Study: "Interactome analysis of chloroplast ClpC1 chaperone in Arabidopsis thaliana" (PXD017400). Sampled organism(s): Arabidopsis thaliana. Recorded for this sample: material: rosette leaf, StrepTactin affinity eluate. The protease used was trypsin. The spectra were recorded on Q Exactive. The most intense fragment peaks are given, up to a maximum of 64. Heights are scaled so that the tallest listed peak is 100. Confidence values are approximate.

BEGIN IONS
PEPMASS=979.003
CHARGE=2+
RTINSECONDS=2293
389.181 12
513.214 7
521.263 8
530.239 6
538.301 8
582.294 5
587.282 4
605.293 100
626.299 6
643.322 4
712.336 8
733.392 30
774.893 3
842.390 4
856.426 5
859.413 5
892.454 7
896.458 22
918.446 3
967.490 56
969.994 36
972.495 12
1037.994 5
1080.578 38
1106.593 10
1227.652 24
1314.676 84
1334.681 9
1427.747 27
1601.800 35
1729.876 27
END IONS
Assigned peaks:
  605.293 y6
  733.392 y7
  896.458 y8
  967.490 y9
  1080.578 y10
  1227.652 y11
  1314.676 y12
  1427.747 y13
  1601.800 y14
  1729.876 y15
  530.239 b4
  643.322 b5
  587.282 y6-H2O
  856.426 y15-H2O^2
  513.214 b4-NH3
  626.299 b5-NH3
  712.336 b6-H2O
  859.413 b7-H2O
  972.495 b8-H2O
  1334.681 b11-H2O
  969.994 prec-H2O^2
Proposed peptide: QVQC(+71.04)ISFIAYKPPSFTG (prob. 0.90)
Molecular formula: C91H137N21O25S | Calculated mass: 1955.9815 Da | Intensity explained: 90% | Backbone bonds with an ion: 10 of 16 | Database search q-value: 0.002 | Organism: Arabidopsis thaliana | Observed mass: 1955.991 Da | Order not shown by the fragments: Q1-V2, P12-G17